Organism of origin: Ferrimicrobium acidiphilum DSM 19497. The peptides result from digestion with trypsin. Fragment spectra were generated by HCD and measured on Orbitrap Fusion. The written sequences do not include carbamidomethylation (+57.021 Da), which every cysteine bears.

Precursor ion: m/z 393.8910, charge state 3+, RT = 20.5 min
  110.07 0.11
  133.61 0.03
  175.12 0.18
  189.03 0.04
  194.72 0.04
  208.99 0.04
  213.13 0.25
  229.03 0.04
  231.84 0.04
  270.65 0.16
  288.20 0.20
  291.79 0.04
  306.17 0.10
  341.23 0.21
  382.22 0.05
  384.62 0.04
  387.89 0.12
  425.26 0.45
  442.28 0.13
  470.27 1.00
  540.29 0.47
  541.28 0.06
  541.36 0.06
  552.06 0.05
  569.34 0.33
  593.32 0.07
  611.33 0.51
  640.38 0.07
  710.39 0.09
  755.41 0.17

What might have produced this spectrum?
RLAEVADHLR (prob. 99%)

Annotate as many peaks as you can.
- 175.12: y1
- 288.20: y2
- 425.26: y3
- 213.13: y3^2
- 540.29: y4
- 270.65: y4^2
- 611.33: y5
- 306.17: y5^2
- 710.39: y6
- 341.23: b3
- 470.27: b4
- 569.34: b5
- 640.38: b6
- 755.41: b7
- 593.32: y5-H2O
- 442.28: a4
- 387.89: precursor-H2O^3
- 110.07: immonium H